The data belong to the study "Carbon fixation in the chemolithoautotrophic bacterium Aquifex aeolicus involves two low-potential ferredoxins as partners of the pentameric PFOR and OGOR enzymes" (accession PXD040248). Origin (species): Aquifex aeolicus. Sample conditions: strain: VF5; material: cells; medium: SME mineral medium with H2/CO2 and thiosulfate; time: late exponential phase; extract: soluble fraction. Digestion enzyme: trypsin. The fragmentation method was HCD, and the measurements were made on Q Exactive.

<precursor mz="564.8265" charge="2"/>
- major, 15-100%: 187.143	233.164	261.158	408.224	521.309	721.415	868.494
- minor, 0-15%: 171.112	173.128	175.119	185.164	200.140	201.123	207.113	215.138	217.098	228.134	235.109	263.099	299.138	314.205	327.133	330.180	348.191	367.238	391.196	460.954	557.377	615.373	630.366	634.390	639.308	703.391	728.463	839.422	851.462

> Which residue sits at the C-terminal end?
K = lysine.

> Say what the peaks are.
y4: 521.31
y5 +I: 634.39
b2 +FI: 261.16
b3 +F: 408.22
b6 +SIL: 721.42
b7 +F: 868.49
y3-17: 391.20
y7-17: 851.46
a2: 233.16
internal SI-28: 173.13
internal SI: 201.12
internal FS-28: 207.11
internal FS-18: 217.10
internal FS: 235.11
internal SIL: 314.21
internal IFS-18: 330.18
internal IFS: 348.19

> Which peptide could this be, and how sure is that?
#1 FIFSILFNK [99%]

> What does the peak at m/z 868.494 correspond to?
The ion b7 gives the peak at m/z 868.494; it corresponds to the first 7 residues (FIFSILF), charge 1+.

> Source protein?
DUF4416 domain-containing protein (aq_408, O66725), residues 6 to 14.

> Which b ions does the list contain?
b2, b3, b6 and b7.